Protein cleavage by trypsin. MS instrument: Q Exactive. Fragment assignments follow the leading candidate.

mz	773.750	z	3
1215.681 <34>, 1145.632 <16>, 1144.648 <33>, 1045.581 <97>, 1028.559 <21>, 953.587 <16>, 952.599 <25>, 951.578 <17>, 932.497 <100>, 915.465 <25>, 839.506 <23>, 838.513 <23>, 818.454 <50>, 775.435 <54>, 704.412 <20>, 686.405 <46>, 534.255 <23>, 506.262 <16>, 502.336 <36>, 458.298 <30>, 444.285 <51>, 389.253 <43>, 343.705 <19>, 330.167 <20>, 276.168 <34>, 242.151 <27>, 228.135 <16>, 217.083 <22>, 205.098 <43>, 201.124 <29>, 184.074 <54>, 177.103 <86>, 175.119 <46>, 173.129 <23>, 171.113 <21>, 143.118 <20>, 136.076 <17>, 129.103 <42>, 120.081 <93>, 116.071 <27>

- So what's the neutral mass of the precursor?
  2318.228 Da, which is the difference m/z − 1.00728 multiplied by 3.

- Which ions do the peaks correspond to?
  175.119 = y1, 276.168 = y2, 389.253 = y3, 502.336 = y4, 704.412 = y5, 818.454 = y6, 932.497 = y7, 1045.581 = y8, 1144.648 = y9, 1215.681 = y10, 205.098 = b2, 534.255 = b5, 686.405 = y5-H2O, 343.705 = y5-H2O++, 915.465 = y7-NH3, 1028.559 = y8-NH3, 177.103 = a2, 506.262 = a5, 143.118 = internal GL-CO, 171.113 = internal GL, 217.083 = internal TD, 228.135 = internal LN, 242.151 = internal AGL, 330.167 = internal TDL, 120.081 = imm F

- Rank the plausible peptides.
    GFTDLLTDAGLAVLNNW[Oxidation]LLTR (confidence 90%)